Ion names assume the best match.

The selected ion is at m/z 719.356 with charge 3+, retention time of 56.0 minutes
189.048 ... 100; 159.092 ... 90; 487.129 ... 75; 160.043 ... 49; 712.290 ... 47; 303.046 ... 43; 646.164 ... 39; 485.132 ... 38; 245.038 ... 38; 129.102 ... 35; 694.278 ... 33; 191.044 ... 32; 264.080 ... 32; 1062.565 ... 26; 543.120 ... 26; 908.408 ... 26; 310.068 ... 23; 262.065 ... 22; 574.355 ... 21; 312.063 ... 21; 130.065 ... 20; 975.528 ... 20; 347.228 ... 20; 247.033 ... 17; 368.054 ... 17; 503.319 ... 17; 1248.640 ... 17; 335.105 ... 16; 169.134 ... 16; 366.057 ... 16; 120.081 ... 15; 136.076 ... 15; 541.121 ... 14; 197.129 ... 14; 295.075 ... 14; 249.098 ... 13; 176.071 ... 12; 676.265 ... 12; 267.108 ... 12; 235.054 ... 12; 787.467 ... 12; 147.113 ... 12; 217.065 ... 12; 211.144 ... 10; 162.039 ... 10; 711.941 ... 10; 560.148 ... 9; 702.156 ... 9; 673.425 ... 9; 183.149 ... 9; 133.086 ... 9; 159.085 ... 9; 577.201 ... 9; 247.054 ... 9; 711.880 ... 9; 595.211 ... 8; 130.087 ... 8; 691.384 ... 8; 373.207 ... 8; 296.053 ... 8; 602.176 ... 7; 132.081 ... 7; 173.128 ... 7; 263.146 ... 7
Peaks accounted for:
147.11: y1
347.23: y3
503.32: y5
574.36: y6
673.43: y7
787.47: y8
975.53: y10
1062.57: y11
1248.64: y12
267.11: b2
712.29: b7
908.41: b9
129.10: y1-18
130.09: y1-17
249.10: b2-18
595.21: b6-18
694.28: b7-18
159.09: immonium W
Candidates, best first:
#1 EHGDSSVPVWSGMNVAGVSLK (confidence 0.99)
Theoretical neutral mass: 2155.0368 Da; Cleavages seen: 11 of 20; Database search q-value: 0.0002; Source protein: L-lactate dehydrogenase A chain (LDHA, P00338); Position in protein: 192-212; Protein's organism: Homo sapiens; Termini: one end was not made by the enzyme; Order taken from the database: E1-H2, G3-V7, P8-V9, G12-M13, G17-V18, S19-L20

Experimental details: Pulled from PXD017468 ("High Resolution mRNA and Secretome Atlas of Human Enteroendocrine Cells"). The sample was sourced from Homo sapiens. The sample: material: organoid conditioned medium; treatment: forskolin; dose: 10 µM; time: 24 h secretion after 5 days differentiation; extract: 10 kDa filtrate, endogenous peptides. The digesting enzyme was trypsin. Fragmentation: HCD; instrument: Q Exactive HF.